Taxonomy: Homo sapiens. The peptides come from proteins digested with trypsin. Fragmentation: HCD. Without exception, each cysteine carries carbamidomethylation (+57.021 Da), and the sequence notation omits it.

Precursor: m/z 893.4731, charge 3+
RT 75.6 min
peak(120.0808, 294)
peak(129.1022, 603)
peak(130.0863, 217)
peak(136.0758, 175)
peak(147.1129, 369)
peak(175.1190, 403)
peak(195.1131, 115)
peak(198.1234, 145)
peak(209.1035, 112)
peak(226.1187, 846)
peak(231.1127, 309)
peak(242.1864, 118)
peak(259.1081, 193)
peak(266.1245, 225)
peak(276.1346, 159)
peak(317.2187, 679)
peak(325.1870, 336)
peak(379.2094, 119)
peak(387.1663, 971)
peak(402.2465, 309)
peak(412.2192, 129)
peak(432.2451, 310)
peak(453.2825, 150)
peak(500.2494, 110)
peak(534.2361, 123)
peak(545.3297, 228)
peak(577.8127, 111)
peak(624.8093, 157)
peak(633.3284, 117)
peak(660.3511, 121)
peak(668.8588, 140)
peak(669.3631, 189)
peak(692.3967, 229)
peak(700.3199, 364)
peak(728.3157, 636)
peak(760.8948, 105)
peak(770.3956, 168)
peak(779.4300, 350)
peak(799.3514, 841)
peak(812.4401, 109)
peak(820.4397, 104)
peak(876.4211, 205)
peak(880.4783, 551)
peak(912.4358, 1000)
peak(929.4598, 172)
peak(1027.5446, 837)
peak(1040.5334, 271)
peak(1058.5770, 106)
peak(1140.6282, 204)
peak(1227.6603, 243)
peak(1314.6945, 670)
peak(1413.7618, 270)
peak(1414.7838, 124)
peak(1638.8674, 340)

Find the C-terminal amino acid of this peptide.
The residue is lysine (K).

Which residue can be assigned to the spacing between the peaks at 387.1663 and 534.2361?
Between the peaks lies a gap of 147.0698, matching phenylalanine (F), for which the residue mass is 147.0684.

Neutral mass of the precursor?
2677.397 Da, the result of (m/z minus 1.00728) times 3.

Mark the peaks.
immonium F 120.0808
y1-H2O 129.1022
y1-NH3 130.0863
y1 147.1129
internal-PQ-CO 198.1234
internal-HA 209.1035
internal-PQ 226.1187
a2 231.1127
y2-H2O 242.1864
b2 259.1081
internal-GHA 266.1245
internal-FQ 276.1346
y3 317.2187
internal-PQV 325.1870
internal-GHAL 379.2094
b3 387.1663
internal-PQVS 412.2192
y4 432.2451
internal-KPQV 453.2825
b4 534.2361
y5 545.3297
b11-NH3^2+ 624.8093
b11^2+ 633.3284
y6 692.3967
a6 700.3199
b6 728.3157
y7 779.4300
b7 799.3514
y8 880.4783
b8 912.4358
y9 1027.5446
b9 1040.5334
y10 1140.6282
y11 1227.6603
y12 1314.6945
y13 1413.7618
y15 1638.8674

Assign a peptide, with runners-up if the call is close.
(-17.03)-QFQFGHALKPQVSSIFTSFLDGLK
Chance of being right: 0.99

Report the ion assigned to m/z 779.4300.
m/z 779.4300 = y7; the last 7 residues (SFLDGLK), charge 1+.

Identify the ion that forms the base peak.
m/z 912.4358 corresponds to b8, i.e. the first 8 residues (QFQFGHAL), charge 1+.

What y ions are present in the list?
y1, y3, y4, y5, y6, y7, y8, y9, y10, y11, y12, y13 and y15.